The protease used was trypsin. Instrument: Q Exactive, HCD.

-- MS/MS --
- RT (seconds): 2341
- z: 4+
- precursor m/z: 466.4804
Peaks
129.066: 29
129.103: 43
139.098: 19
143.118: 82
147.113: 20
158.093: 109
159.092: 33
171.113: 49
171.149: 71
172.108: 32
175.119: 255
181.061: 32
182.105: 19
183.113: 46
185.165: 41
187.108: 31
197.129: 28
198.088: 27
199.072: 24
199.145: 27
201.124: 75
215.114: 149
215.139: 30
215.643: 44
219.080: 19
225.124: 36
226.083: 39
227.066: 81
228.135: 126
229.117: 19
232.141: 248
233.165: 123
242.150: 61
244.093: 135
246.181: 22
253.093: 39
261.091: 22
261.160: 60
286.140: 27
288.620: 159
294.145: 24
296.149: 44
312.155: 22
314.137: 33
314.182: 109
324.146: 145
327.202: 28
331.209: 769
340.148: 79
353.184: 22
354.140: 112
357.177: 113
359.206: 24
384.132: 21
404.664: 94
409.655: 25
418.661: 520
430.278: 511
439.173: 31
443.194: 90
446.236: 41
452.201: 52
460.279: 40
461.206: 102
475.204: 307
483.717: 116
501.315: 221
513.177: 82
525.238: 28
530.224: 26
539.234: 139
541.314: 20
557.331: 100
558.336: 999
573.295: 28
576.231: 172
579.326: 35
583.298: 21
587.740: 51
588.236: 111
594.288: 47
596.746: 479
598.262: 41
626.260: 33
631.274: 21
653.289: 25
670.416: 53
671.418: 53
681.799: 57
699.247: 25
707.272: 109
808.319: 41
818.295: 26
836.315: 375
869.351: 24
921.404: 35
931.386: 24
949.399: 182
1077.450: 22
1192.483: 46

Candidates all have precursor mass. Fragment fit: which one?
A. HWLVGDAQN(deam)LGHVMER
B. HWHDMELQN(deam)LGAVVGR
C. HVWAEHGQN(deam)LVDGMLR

B: HWHDMELQN(deam)LGAVVGR.

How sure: 95%
Identified fragments: GA internal 129.07 | LG-CO internal 143.12 | y1-NH3 158.09 | imm. W 159.09 | LG internal 171.11 | VV-CO internal 171.15 | y1 175.12 | VV internal 199.15 | N(deam)L-CO internal 201.12 | y2-NH3 215.11 | y4^2+ 215.64 | GAV internal 228.14 | N(deam)L internal 229.12 | y2 232.14 | LQ internal 242.15 | QN(deam) internal 244.09 | HD internal 253.09 | ME internal 261.09 | N(deam)LG internal 286.14 | b4^2+ 288.62 | a2 296.15 | y3-NH3 314.18 | b2 324.15 | GAVV internal 327.20 | y3 331.21 | b5^2+ 354.14 | LQN(deam) internal 357.18 | HDM internal 384.13 | b6-H2O^2+ 409.66 | b6^2+ 418.66 | y4 430.28 | WHD internal 439.17 | b3-H2O 443.19 | b3 461.21 | b7^2+ 475.20 | y5 501.32 | HDME internal 513.18 | b8-H2O^2+ 530.22 | b8^2+ 539.23 | y6-NH3 541.31 | y6 558.34 | b4 576.23 | b9-H2O^2+ 587.74 | b9-NH3^2+ 588.24 | b9^2+ 596.75 | b10^2+ 653.29 | y7 671.42 | b11^2+ 681.80 | b5 707.27 | a6 808.32 | b6 836.32 | a7 921.40 | b7-H2O 931.39 | b7 949.40 | b8 1077.45 | b9 1192.48